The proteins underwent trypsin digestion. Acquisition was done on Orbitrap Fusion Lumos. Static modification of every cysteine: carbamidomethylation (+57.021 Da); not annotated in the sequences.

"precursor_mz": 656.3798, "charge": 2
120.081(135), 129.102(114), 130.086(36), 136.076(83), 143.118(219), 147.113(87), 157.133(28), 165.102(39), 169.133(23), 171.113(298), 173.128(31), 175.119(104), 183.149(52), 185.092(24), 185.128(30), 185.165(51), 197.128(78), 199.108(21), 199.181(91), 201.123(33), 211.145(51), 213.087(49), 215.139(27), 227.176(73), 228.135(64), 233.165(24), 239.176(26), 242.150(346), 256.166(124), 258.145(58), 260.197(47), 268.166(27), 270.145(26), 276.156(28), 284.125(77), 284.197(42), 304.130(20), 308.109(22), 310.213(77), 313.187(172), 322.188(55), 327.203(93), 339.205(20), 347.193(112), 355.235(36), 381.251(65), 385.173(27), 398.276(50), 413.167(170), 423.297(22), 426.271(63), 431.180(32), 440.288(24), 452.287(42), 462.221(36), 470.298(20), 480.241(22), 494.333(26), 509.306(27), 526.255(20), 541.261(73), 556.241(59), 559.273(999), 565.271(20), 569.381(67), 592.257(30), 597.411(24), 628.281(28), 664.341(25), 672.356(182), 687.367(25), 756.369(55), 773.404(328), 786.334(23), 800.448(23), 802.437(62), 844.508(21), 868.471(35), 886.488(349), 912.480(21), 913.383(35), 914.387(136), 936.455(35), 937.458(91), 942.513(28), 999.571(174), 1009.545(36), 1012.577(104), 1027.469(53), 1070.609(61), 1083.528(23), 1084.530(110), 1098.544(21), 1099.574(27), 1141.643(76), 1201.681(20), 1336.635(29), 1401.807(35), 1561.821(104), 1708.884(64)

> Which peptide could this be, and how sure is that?
AVAALLTIPDAEK, 99%

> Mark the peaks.
129.10 y1-H2O | 130.09 y1-NH3 | 143.12 a2 | 147.11 y1 | 157.13 internal AL-CO | 171.11 b2 | 183.15 internal IP-CO | 185.09 internal PD-CO | 185.13 internal AL | 197.13 internal LT-H2O | 199.18 internal LL-CO | 211.15 internal IP | 213.09 internal PD | 215.14 internal LT | 227.18 internal LL | 242.15 b3 | 256.17 internal AAL | 258.15 y2-H2O | 276.16 y2 | 284.13 internal PDA | 313.19 b4 | 347.19 y3 | 355.24 internal VAAL | 398.28 a5 | 413.17 internal PDAE | 426.27 b5 | 462.22 y4 | 541.26 y5-H2O | 559.27 y5 | 672.36 y6 | 773.40 y7 | 868.47 y8-H2O | 886.49 y8 | 999.57 y9 | 1070.61 y10 | 1141.64 y11

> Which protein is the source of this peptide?
Uncharacterized protein (g.33672, A0A1B6EQ30, Cuerna arida), residues 1183 to 1195.

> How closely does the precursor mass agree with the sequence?
+0.4 ppm, based on a calculated m/z of 656.3796.